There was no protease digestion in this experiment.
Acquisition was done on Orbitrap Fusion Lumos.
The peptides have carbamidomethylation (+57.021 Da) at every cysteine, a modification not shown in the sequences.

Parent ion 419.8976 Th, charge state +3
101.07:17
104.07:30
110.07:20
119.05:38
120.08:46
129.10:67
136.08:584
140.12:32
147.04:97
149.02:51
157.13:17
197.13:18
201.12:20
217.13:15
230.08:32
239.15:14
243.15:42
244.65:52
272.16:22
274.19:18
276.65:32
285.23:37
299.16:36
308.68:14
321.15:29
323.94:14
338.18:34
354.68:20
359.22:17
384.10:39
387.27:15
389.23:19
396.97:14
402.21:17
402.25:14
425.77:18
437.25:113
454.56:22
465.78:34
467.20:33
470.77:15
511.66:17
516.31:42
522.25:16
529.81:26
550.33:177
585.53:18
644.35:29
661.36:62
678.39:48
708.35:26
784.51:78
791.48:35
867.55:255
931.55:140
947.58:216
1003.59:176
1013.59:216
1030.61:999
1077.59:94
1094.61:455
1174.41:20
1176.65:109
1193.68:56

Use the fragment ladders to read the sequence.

At charge 3+, a precursor m/z of 419.8976 gives a neutral mass of 1256.671 Da.

The y ions, taken from the C-terminus, build up from water plus a proton (19.018):
y2 338.18: +319.16 = a gap (could be R + Y, in either order)
y3 437.25: +99.07 = V
y4 550.33: +113.08 = L/I
y5 678.39: +128.06 = Q
y6 791.48: +113.09 = L/I
y7 947.58: +156.10 = R
y8 1094.61: +147.03 = M(+15.99)
Last y -> MH+ (whole peptide): 163.07 = Y

b ions: N-terminus first, starting mass one proton (1.007):
b? 467.20: +466.19 = residues not identified by this step
b? 708.35: +241.15 = a gap (could be L/I + Q, in either order)

Putting the steps together: YM[Oxidation]RLQLV{319.16}. This is not a full sequence. Mass does not tell L from I, so L stands for either.

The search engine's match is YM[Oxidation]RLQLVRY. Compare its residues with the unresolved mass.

- RY: calculated 319.164, observed 319.16
Whole peptide: calculated 1256.670 Da, measured 1256.671.

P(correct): 0.99
Peaks accounted for: y_8-CH4SO+ 1030.61 | Imm-Y 136.08 | y_8+ 1094.61 | y_7+ 947.58 | y_4+ 550.33 | y_3+ 437.25 | y_8-NH3+ 1077.59 | y_5-NH3+ 661.36 | y_5+ 678.39 | y_6+ 791.48 | y_7-NH3++ 465.78 | y_2+ 338.18 | b_3+ 467.20 | y_2-NH3+ 321.15 | b_5-CH4SO+ 644.35 | b_5+ 708.35 | b_5++ 354.68 | b_6-H2O++ 402.21 | Imm-Q 101.07